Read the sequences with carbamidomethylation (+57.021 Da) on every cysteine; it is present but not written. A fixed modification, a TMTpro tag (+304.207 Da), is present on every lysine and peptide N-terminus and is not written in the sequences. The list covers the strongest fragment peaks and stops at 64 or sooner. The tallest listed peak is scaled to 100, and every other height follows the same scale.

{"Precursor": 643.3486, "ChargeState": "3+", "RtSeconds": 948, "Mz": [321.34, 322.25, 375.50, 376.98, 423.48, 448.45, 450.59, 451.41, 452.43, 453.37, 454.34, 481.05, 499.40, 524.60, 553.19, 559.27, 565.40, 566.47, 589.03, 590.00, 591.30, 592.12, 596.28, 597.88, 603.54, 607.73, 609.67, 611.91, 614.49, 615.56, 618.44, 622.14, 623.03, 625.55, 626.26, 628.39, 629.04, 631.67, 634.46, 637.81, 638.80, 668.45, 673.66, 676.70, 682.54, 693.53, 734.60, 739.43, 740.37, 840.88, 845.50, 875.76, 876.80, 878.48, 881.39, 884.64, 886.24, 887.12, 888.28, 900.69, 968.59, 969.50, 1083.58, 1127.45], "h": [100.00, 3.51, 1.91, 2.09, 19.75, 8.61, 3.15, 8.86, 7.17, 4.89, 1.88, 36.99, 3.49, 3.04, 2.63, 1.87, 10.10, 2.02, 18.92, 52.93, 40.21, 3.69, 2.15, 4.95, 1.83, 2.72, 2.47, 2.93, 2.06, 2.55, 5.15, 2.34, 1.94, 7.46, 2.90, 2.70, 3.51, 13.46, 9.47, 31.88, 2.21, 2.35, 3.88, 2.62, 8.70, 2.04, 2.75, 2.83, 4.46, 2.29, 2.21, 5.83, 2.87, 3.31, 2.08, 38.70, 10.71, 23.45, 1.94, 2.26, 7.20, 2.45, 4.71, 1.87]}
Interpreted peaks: 423.48 -> b5++ | 451.41 -> y1+ | 481.05 -> b6++ | 565.40 -> y2+ | 566.47 -> y2+ isotope | 618.44 -> b9++ | 637.81 -> parent-H2O+++ | 682.54 -> b10++ | 693.53 -> y3+ | 734.60 -> y11++ | 739.43 -> b11++ | 845.50 -> b5+ | 881.39 -> y5+ | 968.59 -> y6+ | 969.50 -> y6+ isotope | 1083.58 -> y7+
Peptide: RPATDDSSTQNK, 0.99
PTMs: only the fixed ones; Theoretical neutral mass: 1927.0256 Da; Mass error: -0.9 ppm; Source protein: Cyclin-dependent kinase inhibitor 1B (CDKN1B, P46527); Protein positions: 154-165

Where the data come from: The origin of the sample is Homo sapiens. The sample: material: cultured cells; health: pancreatic ductal adenocarcinoma (KRAS mutant); extract: total peptides (global proteome); multiplexed conditions: SCH772984 1 uM vs vehicle (DMSO), 1 h and 24 h; fraction: 15. Digested with trypsin. Acquisition details: instrument Orbitrap Fusion Lumos, fragmentation CID. Fragment tolerance: 0.5 m/z.